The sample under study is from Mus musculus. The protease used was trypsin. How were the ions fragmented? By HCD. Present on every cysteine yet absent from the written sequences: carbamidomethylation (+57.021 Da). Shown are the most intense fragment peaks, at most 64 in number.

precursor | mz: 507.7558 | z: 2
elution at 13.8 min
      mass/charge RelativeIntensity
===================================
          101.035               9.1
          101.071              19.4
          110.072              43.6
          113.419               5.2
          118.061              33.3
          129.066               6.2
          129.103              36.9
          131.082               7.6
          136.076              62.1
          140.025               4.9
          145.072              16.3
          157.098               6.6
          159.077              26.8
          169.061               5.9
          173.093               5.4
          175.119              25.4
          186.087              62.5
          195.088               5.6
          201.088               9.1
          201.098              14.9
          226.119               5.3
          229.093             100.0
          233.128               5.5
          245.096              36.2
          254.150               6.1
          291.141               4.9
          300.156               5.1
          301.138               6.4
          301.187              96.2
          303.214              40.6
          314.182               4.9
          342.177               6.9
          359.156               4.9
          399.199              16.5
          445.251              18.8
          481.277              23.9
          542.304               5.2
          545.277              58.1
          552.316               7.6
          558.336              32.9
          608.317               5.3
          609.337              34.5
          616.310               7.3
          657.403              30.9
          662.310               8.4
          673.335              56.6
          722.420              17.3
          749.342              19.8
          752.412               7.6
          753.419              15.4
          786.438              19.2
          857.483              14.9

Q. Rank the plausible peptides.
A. (carb)-GQIGAPM(ox)PGK
Confidence: probable, 85%

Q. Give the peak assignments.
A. 101.035 (b1) | 101.071 (Imm-Q) | 129.103 (y1-H2O) | 201.098 (a2) | 226.119 (GAP internal) | 229.093 (b2) | 301.187 (y3) | 314.182 (a3) | 342.177 (b3) | 399.199 (b4) | 481.277 (y5-CH4SO) | 545.277 (y5) | 552.316 (y6-CH4SO) | 609.337 (y7-CH4SO) | 616.310 (y6) | 673.335 (y7) | 722.420 (y8-CH4SO)

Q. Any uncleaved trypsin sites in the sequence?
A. Count: 0.

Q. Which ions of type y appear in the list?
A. y3, y5, y6 and y7.